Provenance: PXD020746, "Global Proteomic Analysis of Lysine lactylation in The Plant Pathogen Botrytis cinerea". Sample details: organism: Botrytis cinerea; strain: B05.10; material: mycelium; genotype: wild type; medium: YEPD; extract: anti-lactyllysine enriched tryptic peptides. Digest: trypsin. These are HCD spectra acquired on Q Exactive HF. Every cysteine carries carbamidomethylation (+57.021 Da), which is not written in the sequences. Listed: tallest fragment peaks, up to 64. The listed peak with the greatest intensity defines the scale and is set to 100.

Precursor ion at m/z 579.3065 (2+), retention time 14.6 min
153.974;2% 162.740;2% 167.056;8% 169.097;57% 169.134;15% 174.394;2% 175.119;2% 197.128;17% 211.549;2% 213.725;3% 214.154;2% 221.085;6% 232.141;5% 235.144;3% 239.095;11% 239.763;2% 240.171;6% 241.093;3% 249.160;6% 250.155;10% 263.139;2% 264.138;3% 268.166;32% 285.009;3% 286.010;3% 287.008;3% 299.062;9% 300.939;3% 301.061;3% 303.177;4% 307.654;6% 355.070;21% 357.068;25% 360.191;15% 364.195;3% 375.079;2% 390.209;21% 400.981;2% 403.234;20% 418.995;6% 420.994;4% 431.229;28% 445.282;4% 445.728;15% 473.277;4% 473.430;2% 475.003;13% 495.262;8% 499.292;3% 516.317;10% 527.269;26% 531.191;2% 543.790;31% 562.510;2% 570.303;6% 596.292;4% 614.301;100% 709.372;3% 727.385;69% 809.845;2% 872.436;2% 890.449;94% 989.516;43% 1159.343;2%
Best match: APVYISHSAGR
Reliability: 99%
Mods: none; Molecular formula: C51H80N16O15; Calculated mass: 1156.5989 Da; Precursor error: -0.4 ppm; Bond coverage: 10 of 10; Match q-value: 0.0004
Labelled peaks: b2 at 169.097; internal-PV-CO at 169.134; y1 at 175.119; internal-PV at 197.128; y2 at 232.141; internal-VY-CO at 235.144; a3 at 240.171; b3-H2O at 250.155; internal-VY at 263.139; y5^2 at 264.138; b3 at 268.166; y3 at 303.177; y6^2 at 307.654; internal-PVY at 360.191; y7^2 at 364.195; y4 at 390.209; a4 at 403.234; b4 at 431.229; y8^2 at 445.728; internal-PVYI at 473.277; y9^2 at 495.262; y5 at 527.269; y10^2 at 543.790; precursor-H2O^2 at 570.303; y6-H2O at 596.292; y6 at 614.301; y7-H2O at 709.372; y7 at 727.385; y8-H2O at 872.436; y8 at 890.449; y9 at 989.516